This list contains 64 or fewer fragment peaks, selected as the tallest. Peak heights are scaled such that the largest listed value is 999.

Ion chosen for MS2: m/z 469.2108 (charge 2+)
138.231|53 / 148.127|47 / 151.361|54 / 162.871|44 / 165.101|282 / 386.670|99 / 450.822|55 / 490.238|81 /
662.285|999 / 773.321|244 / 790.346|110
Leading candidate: FQGDREW - 99%
Mods: none
Formula: C42H56N12O13
Monoisotopic mass: 936.4090 Da
Precursor error: -2.1 ppm
Intensity explained: 74%
Precursor neutral mass: 936.407 Da
Fragment ions: 490.238: y3, 662.285: y5, 790.346: y6, 773.321: y6-NH3, 386.670: y6-H2O²⁺

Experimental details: Digestion of the proteins employed chymotrypsin. Spectra from Q Exactive, fragmentation method HCD.